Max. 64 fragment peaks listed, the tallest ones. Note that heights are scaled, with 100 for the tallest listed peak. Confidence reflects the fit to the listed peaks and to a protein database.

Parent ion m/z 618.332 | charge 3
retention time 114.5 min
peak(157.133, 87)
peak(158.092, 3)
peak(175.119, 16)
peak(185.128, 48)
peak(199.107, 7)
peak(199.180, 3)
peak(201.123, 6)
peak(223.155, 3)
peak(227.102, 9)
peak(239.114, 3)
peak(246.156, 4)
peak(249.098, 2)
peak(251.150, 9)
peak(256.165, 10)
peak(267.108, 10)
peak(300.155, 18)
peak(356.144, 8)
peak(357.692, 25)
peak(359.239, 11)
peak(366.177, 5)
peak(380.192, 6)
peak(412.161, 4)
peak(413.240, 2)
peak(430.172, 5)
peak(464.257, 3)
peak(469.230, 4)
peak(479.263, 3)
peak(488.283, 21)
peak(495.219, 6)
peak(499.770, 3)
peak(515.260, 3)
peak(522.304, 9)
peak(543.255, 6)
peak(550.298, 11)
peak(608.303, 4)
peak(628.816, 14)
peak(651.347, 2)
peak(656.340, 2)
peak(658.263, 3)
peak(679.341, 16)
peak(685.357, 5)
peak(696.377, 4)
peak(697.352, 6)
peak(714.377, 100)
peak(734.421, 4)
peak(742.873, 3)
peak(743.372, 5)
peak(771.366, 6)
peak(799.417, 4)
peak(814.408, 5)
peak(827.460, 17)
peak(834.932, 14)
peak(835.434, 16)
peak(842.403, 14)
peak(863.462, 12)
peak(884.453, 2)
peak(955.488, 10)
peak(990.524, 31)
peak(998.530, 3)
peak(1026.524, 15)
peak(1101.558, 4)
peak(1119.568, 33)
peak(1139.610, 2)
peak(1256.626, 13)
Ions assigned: 175.119: y1 +R, 246.156: y2 +A, 359.239: y3 +L, 488.283: y4 +E, 714.377: y6 +PE, 357.692: y6^2, 827.460: y7 +I, 990.524: y8 +Y, 1119.568: y9 +E, 1256.626: y10 +H, 628.816: y10^2, 685.357: y11^2 +L, 742.873: y12^2 +D, 799.417: y13^2 +L, 834.932: y14^2 +A, 185.128: b2 +AL, 256.165: b3 +A, 734.421: b7, 863.462: b8 +E, 1026.524: b9 +Y, 1139.610: b10 +I, 158.092: y1-17, 697.352: y6-17, 1101.558: y9-18, 157.133: a2, 998.530: a9, 199.107: internal-PE-28, 223.155: internal-LH-28, 227.102: internal-PE, 239.114: internal-HE-28, 249.098: internal-HE-18, 251.150: internal-LH, 267.108: internal-HE, 300.155: internal-ALD, 356.144: internal-PEE, 366.177: internal-DLH, 380.192: internal-LHE, 412.161: internal-HEY-18, 413.240: internal-LALD, 430.172: internal-HEY, 469.230: internal-IPEE, 479.263: internal-LDLH, 495.219: internal-DLHE, 543.255: internal-LHEY, 743.372: y12^2 13C, 835.434: y14^2 13C
Proposed peptides:
#1 ALALDLHEYIPEELAR (confidence 99%)
Molecular formula: C84H133N21O26
Bond coverage: 13 of 15
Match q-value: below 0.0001
From protein: Uncharacterized protein (SPO1044a, V5UYW2)
Location: 79-94

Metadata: Species in the dataset: Alteromonas macleodii and Ruegeria pomeroyi DSS-3. Experimental condition: strain: DSS-3; material: cells; medium: glucose + acetate. Digestion enzyme: trypsin. Data acquired on Orbitrap Fusion.